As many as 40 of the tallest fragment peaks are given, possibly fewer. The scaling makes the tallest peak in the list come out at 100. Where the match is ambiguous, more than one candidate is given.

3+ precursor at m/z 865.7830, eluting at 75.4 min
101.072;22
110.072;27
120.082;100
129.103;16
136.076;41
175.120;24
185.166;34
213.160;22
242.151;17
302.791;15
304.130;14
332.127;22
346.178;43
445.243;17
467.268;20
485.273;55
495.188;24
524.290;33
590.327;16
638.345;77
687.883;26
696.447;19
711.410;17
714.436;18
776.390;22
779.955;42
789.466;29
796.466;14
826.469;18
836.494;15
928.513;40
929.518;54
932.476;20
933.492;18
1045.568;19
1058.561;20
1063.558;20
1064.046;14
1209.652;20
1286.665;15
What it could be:
1. VLQESEEMLDLVFLMRPSSMIK (prob. 60%)
2. something else (prob. 40%)
Observed mass: 2594.327 Da
Fragment matches: 1209.652 is y10; 711.410 is y12(2+); 1063.558 is y18(2+); 213.160 is b2; 129.103 is y1-18; 932.476 is y8-17; 1045.568 is y9-17; 185.166 is a2; 101.072 is immonium Q; 120.082 is immonium F

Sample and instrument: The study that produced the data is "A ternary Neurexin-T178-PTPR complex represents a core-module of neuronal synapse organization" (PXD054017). The study's record names Mus musculus and Rattus norvegicus. Proteolytic enzyme: trypsin. The experiment used HCD for fragmentation.